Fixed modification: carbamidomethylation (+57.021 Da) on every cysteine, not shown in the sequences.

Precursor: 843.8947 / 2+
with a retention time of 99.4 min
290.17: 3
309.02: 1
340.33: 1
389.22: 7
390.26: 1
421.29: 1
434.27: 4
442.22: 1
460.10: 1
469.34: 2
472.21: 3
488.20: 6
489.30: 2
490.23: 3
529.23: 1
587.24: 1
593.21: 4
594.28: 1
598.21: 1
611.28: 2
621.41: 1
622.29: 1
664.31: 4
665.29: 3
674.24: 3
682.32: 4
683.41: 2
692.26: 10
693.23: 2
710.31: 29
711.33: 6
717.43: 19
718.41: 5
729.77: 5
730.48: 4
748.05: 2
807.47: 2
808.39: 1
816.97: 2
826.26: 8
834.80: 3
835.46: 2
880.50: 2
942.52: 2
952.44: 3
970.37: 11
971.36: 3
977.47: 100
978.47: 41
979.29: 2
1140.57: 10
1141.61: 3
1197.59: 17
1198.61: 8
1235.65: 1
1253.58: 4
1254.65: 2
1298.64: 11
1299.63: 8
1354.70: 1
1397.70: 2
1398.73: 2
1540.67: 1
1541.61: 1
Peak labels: nothing assigned
Assignment: unknown
Measured neutral mass: 1685.775 Da

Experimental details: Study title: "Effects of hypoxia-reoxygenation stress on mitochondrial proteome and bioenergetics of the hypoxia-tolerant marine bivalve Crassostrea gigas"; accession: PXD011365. Taxonomy: Magallana gigas. Sample conditions: material: gill mitochondria; extract: phosphoprotein-enriched mitochondrial proteins. Proteins were cut into peptides with trypsin. Dissociation method: CID. MS2 resolution: low (0.5 m/z tolerance).